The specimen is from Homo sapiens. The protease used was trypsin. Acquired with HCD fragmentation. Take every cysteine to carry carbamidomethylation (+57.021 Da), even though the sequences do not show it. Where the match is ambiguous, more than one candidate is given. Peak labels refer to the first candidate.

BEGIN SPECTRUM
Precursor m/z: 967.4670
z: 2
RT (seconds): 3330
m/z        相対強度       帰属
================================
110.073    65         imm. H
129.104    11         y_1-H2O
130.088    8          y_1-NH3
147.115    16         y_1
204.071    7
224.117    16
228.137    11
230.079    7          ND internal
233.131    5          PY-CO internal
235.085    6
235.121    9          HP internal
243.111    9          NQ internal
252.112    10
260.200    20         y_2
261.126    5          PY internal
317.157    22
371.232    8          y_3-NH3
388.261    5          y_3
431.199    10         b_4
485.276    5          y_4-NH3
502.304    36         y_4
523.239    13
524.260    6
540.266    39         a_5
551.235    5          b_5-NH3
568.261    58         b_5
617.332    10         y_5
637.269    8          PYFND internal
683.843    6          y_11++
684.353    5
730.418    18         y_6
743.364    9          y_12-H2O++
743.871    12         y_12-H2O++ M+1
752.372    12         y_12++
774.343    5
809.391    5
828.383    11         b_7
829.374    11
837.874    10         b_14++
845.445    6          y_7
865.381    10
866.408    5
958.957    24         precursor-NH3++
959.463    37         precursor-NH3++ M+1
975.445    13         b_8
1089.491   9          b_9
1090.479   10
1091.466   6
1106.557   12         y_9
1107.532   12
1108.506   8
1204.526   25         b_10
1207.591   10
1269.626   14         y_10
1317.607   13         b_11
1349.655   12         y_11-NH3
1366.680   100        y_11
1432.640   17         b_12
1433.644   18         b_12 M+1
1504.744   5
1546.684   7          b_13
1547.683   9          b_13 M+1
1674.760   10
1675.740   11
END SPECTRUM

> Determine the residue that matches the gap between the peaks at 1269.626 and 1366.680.
The separation is 97.054, consistent with proline (P) at residue mass 97.053.

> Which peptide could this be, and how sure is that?
* MALN(deam)HPYFNDLDNQIK | 99%

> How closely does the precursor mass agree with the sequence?
Taking 967.4593 as the calculated m/z, the error equals +8.0 ppm.